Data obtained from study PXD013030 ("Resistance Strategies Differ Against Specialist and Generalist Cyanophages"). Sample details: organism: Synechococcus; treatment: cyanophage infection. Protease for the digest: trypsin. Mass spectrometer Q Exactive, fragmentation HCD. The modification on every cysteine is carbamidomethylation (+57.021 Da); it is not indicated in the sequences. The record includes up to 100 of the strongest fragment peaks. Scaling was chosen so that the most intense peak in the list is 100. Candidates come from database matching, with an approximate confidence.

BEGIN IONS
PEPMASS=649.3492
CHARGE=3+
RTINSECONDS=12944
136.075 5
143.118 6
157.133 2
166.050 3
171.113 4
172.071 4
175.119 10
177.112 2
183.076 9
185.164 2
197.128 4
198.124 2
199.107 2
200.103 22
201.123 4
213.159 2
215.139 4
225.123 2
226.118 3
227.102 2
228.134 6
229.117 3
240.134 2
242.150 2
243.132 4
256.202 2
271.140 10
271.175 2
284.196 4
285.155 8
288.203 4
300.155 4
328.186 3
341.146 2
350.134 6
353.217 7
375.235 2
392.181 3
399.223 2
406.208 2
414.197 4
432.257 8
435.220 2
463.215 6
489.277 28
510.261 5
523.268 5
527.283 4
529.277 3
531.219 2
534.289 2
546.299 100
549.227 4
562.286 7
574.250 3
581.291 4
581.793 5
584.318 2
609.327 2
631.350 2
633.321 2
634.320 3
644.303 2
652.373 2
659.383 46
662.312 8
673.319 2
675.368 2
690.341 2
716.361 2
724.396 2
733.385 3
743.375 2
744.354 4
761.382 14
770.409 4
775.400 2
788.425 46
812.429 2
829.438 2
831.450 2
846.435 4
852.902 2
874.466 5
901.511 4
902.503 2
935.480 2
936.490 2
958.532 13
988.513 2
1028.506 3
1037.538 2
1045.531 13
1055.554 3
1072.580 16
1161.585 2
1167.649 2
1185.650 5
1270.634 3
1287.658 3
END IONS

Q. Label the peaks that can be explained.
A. 175.119: y1, 288.203: y2, 375.235: y3, 432.257: y4, 489.277: y5, 546.299: y6, 659.383: y7, 788.425: y8, 901.511: y9, 958.532: y10, 1072.580: y11, 1185.650: y12, 200.103: b2, 271.140: b3, 549.227: b5, 662.312: b6, 761.382: b7, 874.466: b8, 988.513: b9, 1045.531: b10, 1287.658: b12, 271.175: y2-NH3, 529.277: y6-NH3, 770.409: y8-H2O, 1055.554: y11-NH3, 1167.649: y12-H2O, 183.076: b2-NH3, 531.219: b5-H2O, 644.303: b6-H2O, 743.375: b7-H2O, 744.354: b7-NH3, 1028.506: b10-NH3, 1270.634: b12-NH3, 634.320: a6, 733.385: a7, 143.118: GL-CO internal, 171.113: GL internal, 172.071: NG internal, 185.164: LV-CO internal, 201.123: SL internal, 213.159: LV internal, 215.139: LE-CO internal, 225.123: LE-H2O internal, 228.134: LN internal, 229.117: DL internal, 243.132: LE internal, 285.155: LNG internal, 300.155: GLE internal, 328.186: DLV internal, 350.134: AYD internal, 392.181: YDL internal, 414.197: NGLE internal, 463.215: AYDL internal, 136.075: Imm-Y

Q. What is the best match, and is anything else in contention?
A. AQAYDLVLNGLELGGGSLR
Confidence: 99%

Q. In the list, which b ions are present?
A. b2, b3, b5, b6, b7, b8, b9, b10 and b12.

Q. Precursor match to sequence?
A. Calc. m/z 649.3496, error -0.6 ppm.

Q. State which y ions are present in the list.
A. y1, y2, y3, y4, y5, y6, y7, y8, y9, y10, y11 and y12.